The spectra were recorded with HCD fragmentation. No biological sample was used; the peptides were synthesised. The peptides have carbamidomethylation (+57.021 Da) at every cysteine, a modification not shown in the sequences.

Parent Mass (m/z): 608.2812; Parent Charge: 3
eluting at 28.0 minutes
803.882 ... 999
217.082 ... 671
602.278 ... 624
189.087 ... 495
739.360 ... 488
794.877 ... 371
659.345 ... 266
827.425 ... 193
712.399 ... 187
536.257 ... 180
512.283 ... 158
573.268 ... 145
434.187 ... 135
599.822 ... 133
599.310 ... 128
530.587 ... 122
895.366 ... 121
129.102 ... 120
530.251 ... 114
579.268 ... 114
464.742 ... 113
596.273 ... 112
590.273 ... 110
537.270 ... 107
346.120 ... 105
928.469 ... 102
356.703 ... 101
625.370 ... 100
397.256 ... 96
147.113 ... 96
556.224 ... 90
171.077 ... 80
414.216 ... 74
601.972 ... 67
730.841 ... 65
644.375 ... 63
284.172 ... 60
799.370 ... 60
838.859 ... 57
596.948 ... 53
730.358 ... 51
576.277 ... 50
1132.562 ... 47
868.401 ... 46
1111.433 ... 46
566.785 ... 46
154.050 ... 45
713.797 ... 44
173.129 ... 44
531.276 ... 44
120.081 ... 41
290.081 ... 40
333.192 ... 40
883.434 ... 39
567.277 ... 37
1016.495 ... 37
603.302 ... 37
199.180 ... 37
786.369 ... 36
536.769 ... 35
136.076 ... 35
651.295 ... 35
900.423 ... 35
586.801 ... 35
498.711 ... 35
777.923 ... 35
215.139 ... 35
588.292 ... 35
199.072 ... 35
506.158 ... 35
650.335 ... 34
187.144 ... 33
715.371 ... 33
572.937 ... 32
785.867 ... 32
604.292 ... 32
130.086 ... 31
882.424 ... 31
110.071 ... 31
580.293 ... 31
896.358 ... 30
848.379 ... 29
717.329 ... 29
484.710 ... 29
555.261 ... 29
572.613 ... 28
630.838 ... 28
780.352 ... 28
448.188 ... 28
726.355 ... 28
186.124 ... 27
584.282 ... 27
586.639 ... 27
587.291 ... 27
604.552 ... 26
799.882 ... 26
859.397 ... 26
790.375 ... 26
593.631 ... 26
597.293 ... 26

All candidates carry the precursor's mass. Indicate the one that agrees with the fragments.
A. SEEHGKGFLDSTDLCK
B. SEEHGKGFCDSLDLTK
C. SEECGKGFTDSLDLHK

Pick C, SEECGKGFTDSLDLHK.

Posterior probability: 99%
Annotated peaks: {"y14++": 803.882, "b2": 217.082, "prec-H2O+++": 602.278, "a2": 189.087, "y13++": 739.360, "y14-H2O++": 794.877, "y12++": 659.345, "y7": 827.425, "y6": 712.399, "y14+++": 536.257, "y4": 512.283, "b8": 895.366, "y1-H2O": 129.102, "y15+++": 579.268, "y8++": 464.742, "b3": 346.120, "y8": 928.469, "y6++": 356.703, "y5": 625.370, "y3": 397.256, "y1": 147.113, "b10++": 556.224, "y7++": 414.216, "y13-NH3++": 730.841, "y2": 284.172, "b15++": 838.859, "y13-H2O++": 730.358, "y10": 1132.562, "y15++": 868.401, "b10": 1111.433, "y10++": 566.785, "b13++": 713.797, "immonium F": 120.081, "internal-EC": 290.081, "internal-KGF": 333.192, "b9++": 498.711, "b2-H2O": 199.072, "b4": 506.158, "y12-H2O++": 650.335, "y1-NH3": 130.086, "immonium H": 110.071, "y11++": 630.838, "b8++": 448.188, "internal-GK": 186.124, "y15-H2O++": 859.397}